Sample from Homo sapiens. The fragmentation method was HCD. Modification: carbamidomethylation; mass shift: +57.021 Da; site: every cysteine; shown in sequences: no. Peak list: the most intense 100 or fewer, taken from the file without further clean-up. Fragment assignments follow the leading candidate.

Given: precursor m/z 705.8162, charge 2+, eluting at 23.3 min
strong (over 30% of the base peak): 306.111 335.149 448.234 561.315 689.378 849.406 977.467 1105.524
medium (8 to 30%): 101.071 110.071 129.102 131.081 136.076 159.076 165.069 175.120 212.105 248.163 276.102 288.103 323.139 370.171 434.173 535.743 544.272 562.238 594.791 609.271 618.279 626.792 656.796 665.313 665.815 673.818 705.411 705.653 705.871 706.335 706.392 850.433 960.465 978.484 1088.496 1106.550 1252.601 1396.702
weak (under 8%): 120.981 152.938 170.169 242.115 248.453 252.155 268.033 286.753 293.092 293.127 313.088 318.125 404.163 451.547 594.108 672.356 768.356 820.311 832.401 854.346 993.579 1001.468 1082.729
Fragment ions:
ion	m/z
y6	849.41
y7	977.47
y8	1105.52
y2	335.15
y3	448.23
b3	306.11
y5	689.38
y4	561.32
y1	175.12
y8-NH3	1088.50
precursor-CH4SO++	673.82
b2	159.08
internal M(ox)Q	276.10
y9++	626.79
b4	434.17
a2	131.08
b5	562.24
imm Q	101.07
b3-H2O	288.10
b4-CH4SO	370.17
y9-NH3++	618.28
internal M(ox)QQ	404.16
y5-NH3	672.36
y2-NH3	318.13
b3-CH4SO	242.12
Call: SAM(ox)QQCQLLCR
P(correct): 0.99
PTMs: oxidation on M3; Formula: C54H95N19O19S3; Calculated mass: 1409.6214 Da; Error: -2.5 ppm; Bond coverage: 9 of 10; Source protein: Thyroglobulin (TG, P01266); Position in protein: 1240-1250; Neutral mass: 1409.618 Da